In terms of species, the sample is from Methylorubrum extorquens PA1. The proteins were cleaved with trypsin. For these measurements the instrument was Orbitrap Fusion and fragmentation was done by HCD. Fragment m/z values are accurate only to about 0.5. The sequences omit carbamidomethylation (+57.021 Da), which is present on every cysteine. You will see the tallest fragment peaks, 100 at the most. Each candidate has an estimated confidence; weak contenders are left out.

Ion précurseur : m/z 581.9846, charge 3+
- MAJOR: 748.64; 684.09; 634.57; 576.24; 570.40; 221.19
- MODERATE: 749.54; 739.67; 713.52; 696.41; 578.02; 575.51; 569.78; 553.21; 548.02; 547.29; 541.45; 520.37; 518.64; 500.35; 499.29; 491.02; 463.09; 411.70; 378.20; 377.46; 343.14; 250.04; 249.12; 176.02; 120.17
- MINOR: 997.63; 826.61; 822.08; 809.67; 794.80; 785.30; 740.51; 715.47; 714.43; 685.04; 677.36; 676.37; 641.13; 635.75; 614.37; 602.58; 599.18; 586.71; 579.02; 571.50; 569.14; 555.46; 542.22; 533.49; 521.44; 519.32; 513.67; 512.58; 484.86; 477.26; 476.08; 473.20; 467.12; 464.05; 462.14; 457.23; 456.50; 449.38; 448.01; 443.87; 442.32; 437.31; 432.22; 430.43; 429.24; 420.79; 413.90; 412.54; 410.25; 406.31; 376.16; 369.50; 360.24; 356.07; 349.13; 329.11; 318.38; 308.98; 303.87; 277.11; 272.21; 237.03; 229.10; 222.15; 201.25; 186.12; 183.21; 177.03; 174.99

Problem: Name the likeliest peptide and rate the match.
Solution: TFEVIDNVLVDARPR (99%)

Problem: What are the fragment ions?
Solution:
- 120.17: immonium F
- 174.99: y1
- 221.19: a2
- 249.12: b2
- 272.21: y2
- 378.20: b3
- 477.26: b4
- 499.29: y4
- 500.35: y4 iso1
- 520.37: y9++
- 576.24: p-H2O+++
- 578.02: y10++
- 634.57: y11++
- 684.09: y12++
- 713.52: y6
- 714.43: y6 iso1
- 739.67: y13-H2O++
- 748.64: y13++
- 826.61: y7

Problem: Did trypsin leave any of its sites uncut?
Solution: The peptide contains none.